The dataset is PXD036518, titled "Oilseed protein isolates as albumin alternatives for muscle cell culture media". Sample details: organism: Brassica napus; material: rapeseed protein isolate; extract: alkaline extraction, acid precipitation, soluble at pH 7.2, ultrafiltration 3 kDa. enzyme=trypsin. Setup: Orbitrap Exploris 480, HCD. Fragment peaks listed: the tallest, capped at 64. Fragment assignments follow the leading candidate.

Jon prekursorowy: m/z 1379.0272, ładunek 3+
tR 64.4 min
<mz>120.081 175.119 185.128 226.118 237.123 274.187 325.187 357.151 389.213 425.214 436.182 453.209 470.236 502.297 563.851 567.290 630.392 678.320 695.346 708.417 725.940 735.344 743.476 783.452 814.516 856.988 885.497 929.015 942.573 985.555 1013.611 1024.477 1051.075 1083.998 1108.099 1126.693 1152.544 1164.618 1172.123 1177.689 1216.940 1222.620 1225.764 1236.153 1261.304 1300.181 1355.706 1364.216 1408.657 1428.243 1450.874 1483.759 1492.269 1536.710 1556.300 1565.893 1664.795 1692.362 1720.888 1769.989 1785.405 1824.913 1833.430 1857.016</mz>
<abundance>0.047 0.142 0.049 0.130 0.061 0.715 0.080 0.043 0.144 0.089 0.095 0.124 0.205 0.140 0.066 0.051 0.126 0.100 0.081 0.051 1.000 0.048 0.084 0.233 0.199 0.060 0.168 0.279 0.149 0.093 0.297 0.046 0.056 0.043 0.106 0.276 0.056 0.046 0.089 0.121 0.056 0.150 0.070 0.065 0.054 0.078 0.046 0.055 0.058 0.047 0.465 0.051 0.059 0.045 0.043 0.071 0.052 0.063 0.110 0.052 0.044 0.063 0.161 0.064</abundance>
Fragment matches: 120.081 -> immonium F | 175.119 -> y1 | 185.128 -> b2 | 226.118 -> PQ internal | 274.187 -> y2 | 325.187 -> PQV internal | 357.151 -> AGNN internal | 389.213 -> y3 | 453.209 -> b5-17 | 470.236 -> b5 | 502.297 -> y4 | 563.851 -> y10^2+ | 567.290 -> b6 | 630.392 -> y5 | 678.320 -> b7-17 | 695.346 -> b7 | 725.940 -> y13^2+ | 735.344 -> b8-17 | 743.476 -> y6 | 783.452 -> y14^2+ | 814.516 -> y7 | 856.988 -> y15^2+ | 885.497 -> y16^2+ | 929.015 -> y17^2+ | 942.573 -> y8 | 985.555 -> y18^2+ | 1013.611 -> y9 | 1024.477 -> b11 | 1051.075 -> y19^2+ | 1108.099 -> y20^2+ | 1126.693 -> y10 | 1152.544 -> b12 | 1172.123 -> y21^2+ | 1225.764 -> y11 | 1236.153 -> y22^2+ | 1300.181 -> y23^2+ | 1355.706 -> y24-17^2+ | 1364.216 -> y24^2+ | 1408.657 -> b14 | 1428.243 -> y25^2+ | 1450.874 -> y13 | 1483.759 -> y26-17^2+ | 1492.269 -> y26^2+ | 1536.710 -> b15 | 1556.300 -> y27^2+ | 1565.893 -> y14 | 1692.362 -> y30^2+ | 1769.989 -> y16 | 1824.913 -> y33-17^2+ | 1833.430 -> y33^2+ | 1857.016 -> y17
ID: LAGNNPQGGSQQQQQQQQNMLSGFDPQVLAQALKIDVR
Assignment confidence: almost certain
Close rivals: none found
Molecular formula: C174H284N56O59S
Calculated monoisotopic mass: 4134.0665 Da
Precursor error: -1.6 ppm
Neutral mass: 4134.060 Da